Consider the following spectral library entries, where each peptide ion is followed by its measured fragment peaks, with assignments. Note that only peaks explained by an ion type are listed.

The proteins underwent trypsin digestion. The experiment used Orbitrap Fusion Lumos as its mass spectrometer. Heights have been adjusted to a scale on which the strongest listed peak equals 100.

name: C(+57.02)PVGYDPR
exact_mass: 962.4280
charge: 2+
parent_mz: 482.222
mz: [133.043, 136.076, 169.134, 175.119, 197.128, 230.096, 240.080, 255.145, 258.091, 272.171, 339.149, 357.159, 414.181, 435.188, 532.238, 607.282, 674.262, 692.271, 706.352, 803.404]
i: [5, 1, 5, 13, 3, 4, 2, 6, 4, 100, 1, 23, 3, 2, 8, 10, 5, 5, 7, 4]
label: ["a1", "imm. Y", "internal PV-CO", "y1", "internal PV", "a2", "b2-H2O", "y2-NH3", "b2", "y2", "b3-H2O", "b3", "b4", "internal VGYD", "internal PVGYD", "y5", "b6-H2O", "b6", "y6", "y7"]
Conf.: very strong

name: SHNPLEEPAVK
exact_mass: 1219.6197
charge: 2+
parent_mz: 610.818
mz: [129.102, 147.112, 169.097, 197.103, 224.114, 225.098, 246.182, 252.109, 321.131, 322.115, 339.142, 414.272, 469.229, 525.305, 543.315, 637.319, 672.356, 678.322, 785.436, 807.365, 882.494, 975.449, 996.534]
i: [15, 14, 6, 10, 6, 100, 8, 6, 10, 7, 33, 57, 14, 6, 8, 8, 11, 8, 7, 16, 96, 11, 43]
label: ["y1-H2O", "y1", "internal PA", "a2", "internal HN-CO", "b2", "y2", "internal HN", "b3-H2O", "b3-NH3", "b3", "y4", "internal PLEE", "y5-H2O", "y5", "internal PLEEPA", "y6", "b6", "y7", "b7", "y8", "b9", "y9"]
Conf.: very strong